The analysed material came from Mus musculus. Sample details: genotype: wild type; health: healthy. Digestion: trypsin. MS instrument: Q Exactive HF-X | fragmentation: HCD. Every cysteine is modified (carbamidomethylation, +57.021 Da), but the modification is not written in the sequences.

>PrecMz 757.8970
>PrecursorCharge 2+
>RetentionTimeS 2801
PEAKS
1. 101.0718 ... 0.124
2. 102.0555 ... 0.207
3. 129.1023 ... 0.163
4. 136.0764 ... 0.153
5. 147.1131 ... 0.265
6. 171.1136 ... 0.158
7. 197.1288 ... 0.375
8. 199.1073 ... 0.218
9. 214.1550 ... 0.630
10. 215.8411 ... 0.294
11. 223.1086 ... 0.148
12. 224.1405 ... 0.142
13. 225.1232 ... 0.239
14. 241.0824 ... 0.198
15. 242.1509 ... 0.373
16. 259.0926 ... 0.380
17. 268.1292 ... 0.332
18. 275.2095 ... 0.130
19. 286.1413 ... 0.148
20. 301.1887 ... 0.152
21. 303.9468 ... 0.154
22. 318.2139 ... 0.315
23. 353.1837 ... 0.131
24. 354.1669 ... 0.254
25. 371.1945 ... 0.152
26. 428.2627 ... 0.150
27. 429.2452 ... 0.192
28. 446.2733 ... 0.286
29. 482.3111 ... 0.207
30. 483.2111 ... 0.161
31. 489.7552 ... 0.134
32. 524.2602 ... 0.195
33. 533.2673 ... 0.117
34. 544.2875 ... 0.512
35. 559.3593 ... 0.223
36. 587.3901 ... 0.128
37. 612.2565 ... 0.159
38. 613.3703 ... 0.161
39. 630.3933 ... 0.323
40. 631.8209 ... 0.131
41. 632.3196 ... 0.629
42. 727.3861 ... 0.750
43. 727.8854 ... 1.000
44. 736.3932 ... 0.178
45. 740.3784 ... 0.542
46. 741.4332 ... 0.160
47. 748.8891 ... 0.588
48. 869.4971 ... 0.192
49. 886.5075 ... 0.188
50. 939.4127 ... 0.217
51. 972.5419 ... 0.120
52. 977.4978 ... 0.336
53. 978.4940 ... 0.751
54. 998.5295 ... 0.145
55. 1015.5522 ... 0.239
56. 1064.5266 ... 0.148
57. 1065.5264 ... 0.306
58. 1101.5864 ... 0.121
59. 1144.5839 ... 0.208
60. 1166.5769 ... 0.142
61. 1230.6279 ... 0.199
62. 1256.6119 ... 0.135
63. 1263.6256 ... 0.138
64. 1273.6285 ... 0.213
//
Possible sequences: {"QLEEEQQALQK(carb)K": "90%"}
PTMs: carbamylation on K11
Theoretical neutral mass: 1513.7736 Da
Bonds covered: 9 of 11
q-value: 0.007
Source protein: Tropomyosin beta chain (Tpm2, P58774)
Position in protein: 38-49
Precursor neutral mass: 1513.779 Da
Matched peaks: 101.0718 a1; 102.0555 Imm-E; 129.1023 y1-H2O; 147.1131 y1; 214.1550 a2; 224.1405 b2-H2O; 225.1232 b2-NH3; 242.1509 b2; 301.1887 y2-NH3; 318.2139 y2; 353.1837 b3-H2O; 354.1669 b3-NH3; 371.1945 b3; 428.2627 y3-H2O; 429.2452 y3-NH3; 446.2733 y3; 483.2111 b4-NH3; 559.3593 y4; 612.2565 b5-NH3; 613.3703 y5-NH3; 630.3933 y5; 741.4332 y6-NH3; 748.8891 p-H2O^2; 869.4971 y7-NH3; 886.5075 y7; 939.4127 b8-NH3; 998.5295 y8-NH3; 1015.5522 y8; 1144.5839 y9; 1256.6119 y10-NH3; 1273.6285 y10